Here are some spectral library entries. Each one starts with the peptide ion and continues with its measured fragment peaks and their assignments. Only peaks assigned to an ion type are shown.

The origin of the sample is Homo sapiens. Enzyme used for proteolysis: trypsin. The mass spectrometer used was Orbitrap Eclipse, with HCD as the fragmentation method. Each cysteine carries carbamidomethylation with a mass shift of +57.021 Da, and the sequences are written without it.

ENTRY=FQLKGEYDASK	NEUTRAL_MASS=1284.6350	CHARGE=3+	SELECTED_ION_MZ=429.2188
(120.081 100) <Imm-F>
(129.102 50) <y1-H2O>
(130.086 8) <y1-NH3>
(136.076 13) <Imm-Y>
(147.113 16) <y1>
(234.144 8) <y2>
(305.181 7) <y3>
(420.207 4) <y4>
(449.216 6) <y8++>
(560.784 6) <y10-H2O++>
(583.274 8) <y5>
(769.335 26) <y7>
(897.430 4) <y8>
Confidence: 0.99

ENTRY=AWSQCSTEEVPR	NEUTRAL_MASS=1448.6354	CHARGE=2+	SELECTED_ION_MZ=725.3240
(175.119 26) <y1>
(230.126 30) <a2>
(258.124 27) <b2>
(272.172 45) <y2>
(817.399 66) <y7>
(977.442 68) <y8>
(1105.500 35) <y9>
(1192.528 100) <y10>
Confidence: 0.99

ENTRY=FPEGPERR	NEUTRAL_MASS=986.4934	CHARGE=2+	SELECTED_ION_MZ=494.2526
(120.080 40) <Imm-F>
(175.119 43) <y1>
(217.132 12) <a2>
(284.122 6) <internal PEG>
(307.671 69) <y5++>
(331.218 12) <y2>
(372.192 9) <y6++>
(412.204 39) <y7-NH3++>
(420.718 100) <y7++>
(485.244 19) <p-H2O++>
(485.744 30) <p-NH3++>
(597.299 17) <y5-NH3>
(614.328 16) <y5>
(657.283 8) <b6>
(726.340 13) <y6-NH3>
(743.365 12) <y6>
(785.393 8) <a7>
(813.393 8) <b7>
(823.400 9) <y7-NH3>
(840.434 12) <y7>
Confidence: 0.95